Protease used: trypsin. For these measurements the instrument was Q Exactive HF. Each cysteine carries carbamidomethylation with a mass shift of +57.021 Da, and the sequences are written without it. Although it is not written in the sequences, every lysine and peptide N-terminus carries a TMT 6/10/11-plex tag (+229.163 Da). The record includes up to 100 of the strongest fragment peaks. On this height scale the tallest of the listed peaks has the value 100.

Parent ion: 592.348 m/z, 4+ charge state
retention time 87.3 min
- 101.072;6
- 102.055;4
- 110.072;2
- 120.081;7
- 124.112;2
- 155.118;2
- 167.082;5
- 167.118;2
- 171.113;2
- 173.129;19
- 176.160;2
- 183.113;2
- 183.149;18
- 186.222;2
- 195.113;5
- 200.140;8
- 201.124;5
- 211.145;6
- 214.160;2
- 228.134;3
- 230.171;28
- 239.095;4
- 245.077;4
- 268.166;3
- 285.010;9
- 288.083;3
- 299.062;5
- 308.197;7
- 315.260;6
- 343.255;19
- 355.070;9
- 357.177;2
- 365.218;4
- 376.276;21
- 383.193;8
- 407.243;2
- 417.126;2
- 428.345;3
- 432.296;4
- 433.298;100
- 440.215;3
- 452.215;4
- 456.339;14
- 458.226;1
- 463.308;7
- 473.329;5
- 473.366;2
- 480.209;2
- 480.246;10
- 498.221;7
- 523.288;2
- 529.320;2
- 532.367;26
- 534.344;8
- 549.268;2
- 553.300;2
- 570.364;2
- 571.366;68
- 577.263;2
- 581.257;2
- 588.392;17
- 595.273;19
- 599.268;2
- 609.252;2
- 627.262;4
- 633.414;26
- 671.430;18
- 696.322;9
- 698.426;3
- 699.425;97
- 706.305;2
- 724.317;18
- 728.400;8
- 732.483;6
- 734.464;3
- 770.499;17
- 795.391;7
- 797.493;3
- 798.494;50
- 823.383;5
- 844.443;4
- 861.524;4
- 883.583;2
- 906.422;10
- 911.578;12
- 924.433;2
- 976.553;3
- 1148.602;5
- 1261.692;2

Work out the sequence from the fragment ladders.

Precursor: m/z 592.348; charge: 4+; neutral mass: 2365.363 Da.

y series, read from the C-terminus, starting from water plus a proton (19.018):
y1 376.276: +357.258 = K(+229.16)
y2 433.298: +57.022 = G
y3 532.367: +99.069 = V
y4 633.414: +101.047 = T
y5 732.483: +99.069 = V
y6 861.524: +129.041 = E
y7 976.553: +115.029 = D
y9 1148.602: +172.049 = a gap, perhaps D + G
y10 1261.692: +113.090 = L/I
Mass difference, last y ion to MH+: 1104.68 = residues left unassigned

b ladder, starting at 1.007 for a proton, read from the N-terminus:
b1 343.255: +342.248 = L/I with the terminal +229.16
b2 456.339: +113.084 = L/I
b3 571.366: +115.027 = D
b4 699.425: +128.059 = Q
b5 798.494: +99.069 = V
b6 911.578: +113.084 = L/I

The complement of y 1261.692 lies 194.11 from b 911.578: perhaps P + P

These singly charged ions give only part of the sequence: LLDQVL[194.11]L[172.049]DEVTVGK. L = Leu or Ile.

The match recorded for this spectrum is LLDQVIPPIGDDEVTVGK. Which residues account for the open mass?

Gap 194.11 -> PP (194.106)
Gap 172.049 -> GD (172.048)
Total: 2365.351 Da calculated, 2365.363 Da from the precursor.

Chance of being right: 0.99
Annotated peaks: 376.276 (y1) | 433.298 (y2) | 532.367 (y3) | 633.414 (y4) | 732.483 (y5) | 861.524 (y6) | 976.553 (y7) | 1148.602 (y9) | 1261.692 (y10) | 728.400 (y12^2) | 343.255 (b1) | 456.339 (b2) | 571.366 (b3) | 699.425 (b4) | 798.494 (b5) | 911.578 (b6) | 315.260 (a1) | 428.345 (a2) | 671.430 (a4) | 770.499 (a5) | 883.583 (a6) | 167.118 (PP-CO internal) | 171.113 (IG internal) | 173.129 (VT-CO internal) | 183.113 (VT-H2O internal) | 183.149 (IP-CO internal) | 195.113 (PP internal) | 200.140 (QV-CO internal) | 201.124 (VT internal) | 211.145 (IP internal) | 228.134 (QV internal) | 245.077 (DE internal) | 268.166 (PIG internal) | 288.083 (GDD internal) | 308.197 (IPP internal) | 357.177 (LDQ internal) | 365.218 (PPIG internal) | 383.193 (PIGD internal) | 417.126 (GDDE internal) | 480.246 (PPIGD internal) | 498.221 (PIGDD internal) | 595.273 (PPIGDD internal) | 627.262 (PIGDDE internal) | 101.072 (Imm-Q) | 102.055 (Imm-E) | 230.171 (tag ion)